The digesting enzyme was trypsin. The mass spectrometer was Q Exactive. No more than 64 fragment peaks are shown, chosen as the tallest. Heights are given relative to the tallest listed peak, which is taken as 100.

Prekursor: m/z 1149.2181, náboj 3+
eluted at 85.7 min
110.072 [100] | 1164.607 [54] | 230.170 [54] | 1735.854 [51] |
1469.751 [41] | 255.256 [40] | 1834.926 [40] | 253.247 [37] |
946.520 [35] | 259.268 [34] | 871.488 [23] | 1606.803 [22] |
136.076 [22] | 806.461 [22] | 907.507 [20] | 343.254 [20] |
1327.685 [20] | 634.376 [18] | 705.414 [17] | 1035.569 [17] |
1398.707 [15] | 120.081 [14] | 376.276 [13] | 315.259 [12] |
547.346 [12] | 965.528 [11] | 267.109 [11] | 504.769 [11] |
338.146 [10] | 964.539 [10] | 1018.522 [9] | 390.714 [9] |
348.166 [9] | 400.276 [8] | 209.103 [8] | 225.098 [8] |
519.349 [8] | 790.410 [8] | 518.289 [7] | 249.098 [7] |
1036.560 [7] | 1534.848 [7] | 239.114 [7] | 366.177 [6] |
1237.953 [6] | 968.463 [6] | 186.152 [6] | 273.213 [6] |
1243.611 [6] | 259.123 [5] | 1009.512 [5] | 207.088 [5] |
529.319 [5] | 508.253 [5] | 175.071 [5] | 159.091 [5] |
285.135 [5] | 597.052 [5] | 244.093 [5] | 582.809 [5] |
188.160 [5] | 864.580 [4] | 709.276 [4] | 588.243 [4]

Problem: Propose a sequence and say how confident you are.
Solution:
* (+229.16)-IGFSATTGAEYAAHEVLSWSFHSELSGTSSS (very strong)

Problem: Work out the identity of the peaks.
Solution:
| m/z | ion |
|---|---|
| 110.072 | immonium H |
| 120.081 | immonium F |
| 136.076 | immonium Y |
| 159.091 | immonium W |
| 175.071 | y2-H2O |
| 207.088 | internal HS-H2O |
| 209.103 | internal AH |
| 225.098 | internal HS |
| 230.170 | intact tag |
| 239.114 | internal HE-CO |
| 249.098 | internal HE-H2O |
| 267.109 | internal HE |
| 285.135 | internal FH |
| 315.259 | a1 |
| 338.146 | internal AHE |
| 343.254 | b1 |
| 348.166 | internal HEV-H2O |
| 366.177 | internal HEV |
| 400.276 | b2 |
| 519.349 | a3 |
| 547.346 | b3 |
| 634.376 | b4 |
| 705.414 | b5 |
| 806.461 | b6 |
| 907.507 | b7 |
| 946.520 | b8-H2O |
| 964.539 | b8 |
| 1035.569 | b9 |
| 1164.607 | b10 |
| 1327.685 | b11 |
| 1398.707 | b12 |
| 1469.751 | b13 |
| 1606.803 | b14 |
| 1735.854 | b15 |
| 1834.926 | b16 |

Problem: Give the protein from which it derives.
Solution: Lectin (LECA, P02867, Pisum sativum), residues 239 to 269; it is shared, with other genes numbering 1.

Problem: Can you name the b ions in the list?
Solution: b1, b2, b3, b4, b5, b6, b7, b8, b9, b10, b11, b12, b13, b14, b15 and b16.

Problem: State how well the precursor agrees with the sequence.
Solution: Error +0.3 ppm vs. calculated m/z 1149.2177.

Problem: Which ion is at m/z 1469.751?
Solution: The identity of the m/z 1469.751 peak is b13: the first 13 residues (IGFSATTGAEYAA), charge 1+.